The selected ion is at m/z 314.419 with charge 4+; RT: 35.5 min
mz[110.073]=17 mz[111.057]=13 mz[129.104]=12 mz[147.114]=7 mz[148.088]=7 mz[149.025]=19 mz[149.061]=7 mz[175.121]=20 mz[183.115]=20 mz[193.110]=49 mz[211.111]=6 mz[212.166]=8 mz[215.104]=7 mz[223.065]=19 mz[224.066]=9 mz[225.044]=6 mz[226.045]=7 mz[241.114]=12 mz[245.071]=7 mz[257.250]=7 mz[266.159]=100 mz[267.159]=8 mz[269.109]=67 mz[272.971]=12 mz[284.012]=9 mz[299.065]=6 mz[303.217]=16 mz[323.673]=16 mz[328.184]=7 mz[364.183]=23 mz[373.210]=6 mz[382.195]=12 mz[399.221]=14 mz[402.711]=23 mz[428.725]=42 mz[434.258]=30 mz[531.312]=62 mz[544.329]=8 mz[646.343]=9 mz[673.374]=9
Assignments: 175.121: y1 +R; 303.217: y2 +K; 434.258: y3 +M; 531.312: y4 +P; 266.159: y4 2+; 646.343: y5 +D; 323.673: y5 2+; 373.210: y6 2+ +V; 269.109: b2 +HM; 382.195: b3 +L; 428.725: y7-NH3 2+; 364.183: b3-H2O; 241.114: a2; 215.104: int(VD); 110.073: immonium H
Proposed peptide: HMLQVDPMKR
Assignment confidence: 0.99
Molecular formula: C53H91N17O14S2 | Calculated monoisotopic mass: 1253.6373 Da | Explained intensity: 60% | Bonds covered: 8 of 9 | Protein match: 5'-AMP-activated protein kinase catalytic subunit alpha-1 (PRKAA1, Q13131) | Location: 258-267 | Taxon: Homo sapiens | Observed mass: 1253.647 Da

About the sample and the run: Organism(s): Homo sapiens. Cleavage enzyme: trypsin. Note that fragmentation was by HCD.